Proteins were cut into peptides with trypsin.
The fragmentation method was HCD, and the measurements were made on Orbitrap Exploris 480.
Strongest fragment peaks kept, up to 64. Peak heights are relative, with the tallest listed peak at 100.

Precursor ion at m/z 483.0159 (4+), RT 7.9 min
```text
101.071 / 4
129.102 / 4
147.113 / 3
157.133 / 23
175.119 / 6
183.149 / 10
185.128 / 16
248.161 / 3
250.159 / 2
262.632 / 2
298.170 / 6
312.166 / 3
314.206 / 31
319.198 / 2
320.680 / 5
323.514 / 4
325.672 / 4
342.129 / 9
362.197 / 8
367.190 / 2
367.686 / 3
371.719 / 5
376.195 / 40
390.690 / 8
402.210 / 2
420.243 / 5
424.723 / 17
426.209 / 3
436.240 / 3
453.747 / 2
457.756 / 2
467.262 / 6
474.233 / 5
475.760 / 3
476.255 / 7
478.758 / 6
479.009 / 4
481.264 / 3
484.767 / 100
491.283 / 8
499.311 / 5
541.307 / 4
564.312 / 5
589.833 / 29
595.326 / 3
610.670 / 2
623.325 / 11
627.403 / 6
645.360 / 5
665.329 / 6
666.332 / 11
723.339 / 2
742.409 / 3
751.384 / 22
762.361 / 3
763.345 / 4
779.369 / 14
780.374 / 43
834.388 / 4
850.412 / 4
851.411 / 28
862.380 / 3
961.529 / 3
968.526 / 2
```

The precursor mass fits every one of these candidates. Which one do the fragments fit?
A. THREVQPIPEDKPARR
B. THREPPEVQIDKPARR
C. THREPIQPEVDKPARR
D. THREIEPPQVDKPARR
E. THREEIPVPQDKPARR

Answer: A (THREVQPIPEDKPARR).

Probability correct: 99%
Peaks accounted for: 484.77 y8^2; 376.20 b6^2; 314.21 y5^2; 589.83 y10^2; 751.38 b6; 424.72 b7^2; 623.33 b5; 342.13 int(PED); 476.26 y8-17^2; 175.12 y1; 627.40 y5; 478.76 p-17^4; 371.72 y6^2; 564.31 y14^3; 499.31 y4; 101.07 imm. Q; 479.01 p-17^4+i; 323.51 y8^3; 541.31 y9^2; 475.76 y8-18^2; 961.53 b8; 312.17 b5^2; 481.26 b8^2; 595.33 a5; 436.24 y7^2; 367.69 b6-17^2; 367.19 b6-18^2; 262.63 b4^2; 968.53 y8; 250.16 y4^2; 457.76 y15^4